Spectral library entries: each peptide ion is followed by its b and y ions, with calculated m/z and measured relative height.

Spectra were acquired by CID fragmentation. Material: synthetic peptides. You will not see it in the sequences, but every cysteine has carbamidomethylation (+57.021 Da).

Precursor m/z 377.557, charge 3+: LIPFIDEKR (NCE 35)
152.111	1	y2²⁺
175.119	1	y1
216.632	1	y3²⁺
227.175	12	b2
303.214	1	y2
324.228	1	b3
404.222	1	y6²⁺
432.257	1	y3
452.748	100	y7²⁺
471.297	1	b4
509.290	1	y8²⁺
547.283	1	y4
660.367	1	y5
699.408	1	b6
807.436	1	y6
828.450	1	b7

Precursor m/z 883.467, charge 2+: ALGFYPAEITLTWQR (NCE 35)
303.178	2	y2
389.218	3	b4
489.257	7	y3
552.282	13	b5
559.304	1	y9²⁺
590.305	16	y4
607.830	7	y10²⁺
649.334	1	b6
689.362	18	y11²⁺
703.389	6	y5
720.372	2	b7
762.896	1	y12²⁺
791.407	5	y13²⁺
804.436	16	y6
847.949	1	y14²⁺
849.414	5	b8
917.520	9	y7
962.498	7	b9
1046.563	5	y8
1063.546	3	b10
1117.600	3	y9
1176.630	6	b11
1214.653	100	y10
1277.678	3	b12
1377.716	16	y11
1463.757	1	b13
1524.785	1	y12
1581.806	1	y13
1591.816	1	b14

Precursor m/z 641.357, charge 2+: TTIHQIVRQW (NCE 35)
203.103	2	b2
205.097	3	y1
316.187	10	b3
333.156	6	y2
397.232	1	b7²⁺
415.238	1	y6²⁺
453.246	20	b4
475.283	21	b8²⁺
483.767	100	y7²⁺
489.257	60	y3
539.312	83	b9²⁺
540.309	40	y8²⁺
581.304	24	b5
588.325	44	y4
590.833	4	y9²⁺
694.388	24	b6
701.409	52	y5
793.457	31	b7
829.468	69	y6
949.558	26	b8
966.527	25	y7
1077.616	4	b9
1079.611	5	y8
1180.659	1	y9

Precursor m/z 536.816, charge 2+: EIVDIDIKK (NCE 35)
243.134	26	b2
252.163	1	y4²⁺
275.208	10	y2
308.705	2	y5²⁺
342.202	5	b3
366.219	10	y6²⁺
388.292	41	y3
415.753	57	y7²⁺
457.229	15	b4
463.763	1	b8²⁺
472.295	13	y8²⁺
503.319	50	y4
570.313	4	b5
616.403	74	y5
685.340	12	b6
731.430	88	y6
798.424	5	b7
830.498	100	y7
926.519	6	b8
943.582	2	y8